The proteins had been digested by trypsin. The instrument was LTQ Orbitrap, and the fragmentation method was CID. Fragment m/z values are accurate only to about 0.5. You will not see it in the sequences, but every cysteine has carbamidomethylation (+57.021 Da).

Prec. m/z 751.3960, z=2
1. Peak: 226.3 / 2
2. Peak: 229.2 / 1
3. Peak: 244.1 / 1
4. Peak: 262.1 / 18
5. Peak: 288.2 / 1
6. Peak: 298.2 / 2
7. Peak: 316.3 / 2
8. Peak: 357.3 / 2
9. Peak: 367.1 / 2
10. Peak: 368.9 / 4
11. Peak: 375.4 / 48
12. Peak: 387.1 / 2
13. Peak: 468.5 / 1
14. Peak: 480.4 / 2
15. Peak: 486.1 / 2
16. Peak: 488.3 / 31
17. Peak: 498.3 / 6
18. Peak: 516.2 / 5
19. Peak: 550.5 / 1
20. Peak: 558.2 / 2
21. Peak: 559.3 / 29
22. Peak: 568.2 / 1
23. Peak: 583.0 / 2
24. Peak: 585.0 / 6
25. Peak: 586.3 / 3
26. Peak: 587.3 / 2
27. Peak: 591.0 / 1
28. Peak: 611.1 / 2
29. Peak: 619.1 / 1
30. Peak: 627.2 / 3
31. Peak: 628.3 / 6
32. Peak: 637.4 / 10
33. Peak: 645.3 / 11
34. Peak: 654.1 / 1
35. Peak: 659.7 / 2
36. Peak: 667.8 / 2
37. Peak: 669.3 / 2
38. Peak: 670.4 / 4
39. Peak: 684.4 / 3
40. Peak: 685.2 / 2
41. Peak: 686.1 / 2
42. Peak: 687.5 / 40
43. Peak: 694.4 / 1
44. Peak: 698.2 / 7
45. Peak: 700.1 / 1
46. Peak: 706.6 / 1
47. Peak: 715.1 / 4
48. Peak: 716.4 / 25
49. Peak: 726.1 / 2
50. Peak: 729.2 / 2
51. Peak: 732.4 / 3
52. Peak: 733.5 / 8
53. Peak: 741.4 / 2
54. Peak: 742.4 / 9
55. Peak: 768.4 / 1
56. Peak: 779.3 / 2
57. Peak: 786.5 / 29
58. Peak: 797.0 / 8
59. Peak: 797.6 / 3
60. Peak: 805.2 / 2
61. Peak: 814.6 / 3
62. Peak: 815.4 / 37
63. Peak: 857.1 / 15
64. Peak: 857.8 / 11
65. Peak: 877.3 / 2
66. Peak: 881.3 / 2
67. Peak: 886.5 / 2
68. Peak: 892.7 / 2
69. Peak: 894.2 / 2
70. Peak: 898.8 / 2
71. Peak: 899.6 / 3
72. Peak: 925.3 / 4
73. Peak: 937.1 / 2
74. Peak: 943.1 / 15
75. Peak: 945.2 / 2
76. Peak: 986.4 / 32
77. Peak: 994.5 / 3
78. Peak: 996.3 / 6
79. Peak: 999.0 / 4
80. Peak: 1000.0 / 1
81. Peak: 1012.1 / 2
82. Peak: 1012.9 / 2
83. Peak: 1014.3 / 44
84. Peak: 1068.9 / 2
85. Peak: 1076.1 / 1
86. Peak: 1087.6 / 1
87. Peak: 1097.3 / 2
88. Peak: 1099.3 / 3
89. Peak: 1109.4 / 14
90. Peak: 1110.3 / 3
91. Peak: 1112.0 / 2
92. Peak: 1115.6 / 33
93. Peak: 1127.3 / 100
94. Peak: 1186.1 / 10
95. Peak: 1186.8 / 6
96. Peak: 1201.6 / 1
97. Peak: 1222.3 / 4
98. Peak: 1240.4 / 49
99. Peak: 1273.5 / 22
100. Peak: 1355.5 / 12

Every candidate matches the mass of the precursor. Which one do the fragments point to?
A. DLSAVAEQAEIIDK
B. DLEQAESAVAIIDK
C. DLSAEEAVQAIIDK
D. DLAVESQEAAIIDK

Pick C, DLSAEEAVQAIIDK. Match counts for b and y ions: 19 for A, 16 for B, 25 for C and 12 for D.

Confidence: very high, 99%
What each peak is:
- 262.1: y2
- 375.4: y3
- 488.3: y4
- 559.3: y5
- 687.5: y6
- 786.5: y7
- 986.4: y9
- 1115.6: y10
- 558.2: y10^2
- 1186.8: y11
- 1273.5: y12
- 637.4: y12^2
- 516.2: b5
- 645.3: b6
- 716.4: b7
- 815.4: b8
- 1014.3: b10
- 1127.3: b11
- 1240.4: b12
- 1355.5: b13
- 357.3: y3-H2O
- 670.4: y6-NH3
- 298.2: b3-H2O
- 498.3: b5-H2O
- 627.2: b6-H2O
- 698.2: b7-H2O
- 925.3: b9-H2O
- 996.3: b10-H2O
- 1109.4: b11-H2O
- 742.4: precursor-H2O^2
- 1110.3: b11-H2O+i